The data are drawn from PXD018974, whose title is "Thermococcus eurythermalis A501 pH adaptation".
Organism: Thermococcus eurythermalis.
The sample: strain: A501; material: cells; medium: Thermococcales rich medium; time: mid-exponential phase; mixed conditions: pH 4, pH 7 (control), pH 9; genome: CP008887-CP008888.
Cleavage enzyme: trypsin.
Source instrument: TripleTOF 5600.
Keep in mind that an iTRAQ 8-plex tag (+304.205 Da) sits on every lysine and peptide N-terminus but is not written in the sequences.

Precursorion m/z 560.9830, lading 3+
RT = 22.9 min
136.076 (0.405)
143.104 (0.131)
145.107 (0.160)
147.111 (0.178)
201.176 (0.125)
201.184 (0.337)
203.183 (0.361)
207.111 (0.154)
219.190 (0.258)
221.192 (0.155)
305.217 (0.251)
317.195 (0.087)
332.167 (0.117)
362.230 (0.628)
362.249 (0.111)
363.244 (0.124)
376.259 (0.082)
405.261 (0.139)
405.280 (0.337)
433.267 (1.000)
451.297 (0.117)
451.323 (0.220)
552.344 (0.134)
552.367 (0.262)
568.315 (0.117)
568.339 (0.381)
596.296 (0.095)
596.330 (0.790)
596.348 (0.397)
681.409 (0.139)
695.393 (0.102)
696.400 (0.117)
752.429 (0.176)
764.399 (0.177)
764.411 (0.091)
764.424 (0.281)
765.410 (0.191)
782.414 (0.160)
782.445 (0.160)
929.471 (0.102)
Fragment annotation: 451.32 y(1), 552.37 y(2), 681.41 y(3), 752.43 y(4), 362.23 b(1), 433.27 b(2), 596.33 b(3), 695.39 b(4), 782.45 b(5), 929.47 b(6), 764.42 b(5)-H2O, 405.28 a(2), 568.34 a(3), 136.08 Imm-Y
Proposed peptide: GAYVSFAETK
Confidence: firm
Modifications: only the fixed ones
Formula: C63[13C]14H121N17[15N]2O22
Share of listed intensity explained: 53%
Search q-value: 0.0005
Organism: Thermococcus eurythermalis
Observed mass: 1679.927 Da
Stretches of unproven order: none